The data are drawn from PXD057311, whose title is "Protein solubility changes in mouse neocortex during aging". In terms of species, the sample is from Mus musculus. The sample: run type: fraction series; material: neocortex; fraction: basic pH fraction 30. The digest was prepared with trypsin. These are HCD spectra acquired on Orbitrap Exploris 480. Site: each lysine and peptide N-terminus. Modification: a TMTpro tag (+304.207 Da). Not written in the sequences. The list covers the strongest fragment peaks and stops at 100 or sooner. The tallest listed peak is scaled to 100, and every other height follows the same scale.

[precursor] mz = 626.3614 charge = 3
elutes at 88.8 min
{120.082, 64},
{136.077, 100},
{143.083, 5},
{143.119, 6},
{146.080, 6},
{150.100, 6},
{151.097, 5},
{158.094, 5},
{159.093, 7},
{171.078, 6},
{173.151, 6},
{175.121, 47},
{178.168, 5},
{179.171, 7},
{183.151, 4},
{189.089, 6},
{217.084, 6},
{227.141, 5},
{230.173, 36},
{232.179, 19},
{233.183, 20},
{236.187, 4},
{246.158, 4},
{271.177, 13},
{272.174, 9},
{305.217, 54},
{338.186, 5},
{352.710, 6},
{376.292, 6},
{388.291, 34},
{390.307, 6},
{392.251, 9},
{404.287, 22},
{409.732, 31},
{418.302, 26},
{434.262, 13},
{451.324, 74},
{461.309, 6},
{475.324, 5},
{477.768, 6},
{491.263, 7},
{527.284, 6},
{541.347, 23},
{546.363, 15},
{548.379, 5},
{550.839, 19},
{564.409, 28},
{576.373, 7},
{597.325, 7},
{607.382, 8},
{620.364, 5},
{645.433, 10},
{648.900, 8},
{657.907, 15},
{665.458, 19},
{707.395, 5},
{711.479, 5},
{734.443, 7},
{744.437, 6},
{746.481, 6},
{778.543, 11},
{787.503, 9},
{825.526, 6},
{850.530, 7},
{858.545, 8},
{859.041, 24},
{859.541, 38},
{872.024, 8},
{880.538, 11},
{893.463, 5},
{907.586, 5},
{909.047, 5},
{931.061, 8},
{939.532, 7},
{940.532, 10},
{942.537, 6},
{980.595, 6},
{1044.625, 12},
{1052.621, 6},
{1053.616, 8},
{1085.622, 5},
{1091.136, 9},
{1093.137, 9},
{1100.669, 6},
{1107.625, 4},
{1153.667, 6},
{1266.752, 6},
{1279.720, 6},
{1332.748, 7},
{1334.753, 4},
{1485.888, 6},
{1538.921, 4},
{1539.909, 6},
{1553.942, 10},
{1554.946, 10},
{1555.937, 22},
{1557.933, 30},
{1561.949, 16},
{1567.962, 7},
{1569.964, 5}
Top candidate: VHYNYANFLK (99%)
PTMs: only the fixed ones; Monoisotopic mass: 1876.0492 Da; Precursor mass error: +7.0 ppm; Matched intensity: 34%; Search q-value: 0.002; Protein's organism: Mus musculus; Neutral mass: 1876.062 Da; Residues whose order the peaks leave open: none
Labelled peaks:
mz,ion
120.082,Imm-F
136.077,Imm-Y
271.177,b2²⁺
305.217,tag ion
352.710,b3²⁺
376.292,a1
404.287,b1
409.732,b4²⁺
451.324,y1
491.263,b5²⁺
541.347,b2
564.409,y2
620.364,precursor-H2O³⁺
711.479,y3
825.526,y4